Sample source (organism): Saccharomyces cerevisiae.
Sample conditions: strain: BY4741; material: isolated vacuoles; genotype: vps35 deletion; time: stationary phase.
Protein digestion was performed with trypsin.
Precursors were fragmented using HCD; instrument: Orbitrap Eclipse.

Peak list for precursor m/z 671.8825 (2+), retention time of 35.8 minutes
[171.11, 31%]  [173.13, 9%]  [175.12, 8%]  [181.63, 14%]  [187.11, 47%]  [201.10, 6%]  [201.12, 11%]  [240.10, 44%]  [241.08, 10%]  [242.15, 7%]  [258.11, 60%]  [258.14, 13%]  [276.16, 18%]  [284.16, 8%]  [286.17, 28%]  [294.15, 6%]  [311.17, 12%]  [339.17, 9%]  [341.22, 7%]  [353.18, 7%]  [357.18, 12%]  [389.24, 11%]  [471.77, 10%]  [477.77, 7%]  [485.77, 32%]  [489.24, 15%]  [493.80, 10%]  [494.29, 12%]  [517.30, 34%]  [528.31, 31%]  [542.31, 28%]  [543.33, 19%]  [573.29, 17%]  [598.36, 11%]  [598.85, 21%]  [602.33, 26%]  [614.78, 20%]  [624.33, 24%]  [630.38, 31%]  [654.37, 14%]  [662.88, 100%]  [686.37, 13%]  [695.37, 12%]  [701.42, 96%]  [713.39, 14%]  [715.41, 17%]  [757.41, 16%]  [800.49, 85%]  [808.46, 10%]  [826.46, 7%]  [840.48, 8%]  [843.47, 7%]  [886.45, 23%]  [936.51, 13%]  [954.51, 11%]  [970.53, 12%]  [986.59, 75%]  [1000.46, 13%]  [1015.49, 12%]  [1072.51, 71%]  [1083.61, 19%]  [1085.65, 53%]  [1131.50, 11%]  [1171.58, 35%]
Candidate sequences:
* EQVK(+58.01)VALGALEK | 0.75
Measured neutral mass: 1341.750 Da
Peak identities: 171.11 (internal VA) | 240.10 (b2-H2O+) | 241.08 (b2-NH3+) | 242.15 (internal ALG) | 258.11 (b2+) | 258.14 (y2-H2O+) | 276.16 (y2+) | 286.17 (internal VK(+58.01)) | 339.17 (b3-H2O+) | 341.22 (internal VALG) | 357.18 (b3+) | 389.24 (y3+) | 477.77 (b9++) | 493.80 (y9++) | 517.30 (y5+) | 543.33 (y10++) | 598.36 (y11-H2O++) | 598.85 (y11-NH3++) | 624.33 (b5-H2O+) | 630.38 (y6+) | 662.88 (p-H2O++) | 695.37 (b6-H2O+) | 701.42 (y7+) | 713.39 (b6+) | 800.49 (y8+) | 808.46 (b7-H2O+) | 826.46 (b7+) | 936.51 (b9-H2O+) | 954.51 (b9+) | 986.59 (y9+) | 1085.65 (y10+)